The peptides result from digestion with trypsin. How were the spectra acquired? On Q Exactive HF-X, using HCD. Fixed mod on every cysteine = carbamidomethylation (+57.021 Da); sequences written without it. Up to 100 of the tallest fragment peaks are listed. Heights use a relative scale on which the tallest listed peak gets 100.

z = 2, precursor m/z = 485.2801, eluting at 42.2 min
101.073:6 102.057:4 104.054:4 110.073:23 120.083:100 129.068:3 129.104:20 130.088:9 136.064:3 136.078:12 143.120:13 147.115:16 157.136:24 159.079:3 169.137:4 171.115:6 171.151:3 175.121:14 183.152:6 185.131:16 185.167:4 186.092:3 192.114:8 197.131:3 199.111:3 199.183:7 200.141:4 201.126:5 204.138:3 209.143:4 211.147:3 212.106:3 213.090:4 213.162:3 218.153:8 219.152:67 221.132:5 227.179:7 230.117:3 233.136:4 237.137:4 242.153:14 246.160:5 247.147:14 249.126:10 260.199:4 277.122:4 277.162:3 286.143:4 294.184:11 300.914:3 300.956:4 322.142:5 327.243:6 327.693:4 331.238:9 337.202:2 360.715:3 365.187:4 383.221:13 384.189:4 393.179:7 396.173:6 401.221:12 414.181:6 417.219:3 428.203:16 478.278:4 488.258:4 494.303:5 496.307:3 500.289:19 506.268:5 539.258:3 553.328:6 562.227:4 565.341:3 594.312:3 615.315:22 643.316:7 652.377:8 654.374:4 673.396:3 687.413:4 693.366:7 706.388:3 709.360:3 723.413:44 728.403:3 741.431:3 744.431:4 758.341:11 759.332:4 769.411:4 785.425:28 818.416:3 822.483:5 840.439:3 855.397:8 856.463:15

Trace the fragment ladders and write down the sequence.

Taking the precursor at m/z 485.2801 with its charge of 2+, we get a neutral mass of 968.546 Da.

y-ion ladder, read starting at the C-terminus, from H2O plus a proton (19.018):
y1 147.115: +128.097 = K
y2 218.153: +71.038 = A
y3 331.238: +113.085 = L/I
y4 494.303: +163.065 = Y
y5 565.341: +71.038 = A
y6 652.377: +87.036 = S
y7 723.413: +71.036 = A
y8 822.483: +99.070 = V
From the last y ion to the whole peptide (MH+): 147.07 = F

The matching sequence is FVASAYLAK, which has a calculated mass of 968.533 Da. The mass differences alone cannot distinguish L from I.

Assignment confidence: confident, 99%
Peak identities: {"imm. F": 120.083, "y1-18": 129.104, "y1-17": 130.088, "imm. Y": 136.078, "y1": 147.115, "y2-18": 200.141, "y2-17": 201.126, "ASA-18 internal": 212.106, "y2": 218.153, "a2": 219.152, "ASA internal": 230.117, "b2": 247.147, "SAY internal": 322.142, "y3": 331.238, "ASAY internal": 393.179, "y4": 494.303, "y5": 565.341, "y6": 652.377, "y7-17": 706.388, "y7": 723.413, "y8": 822.483}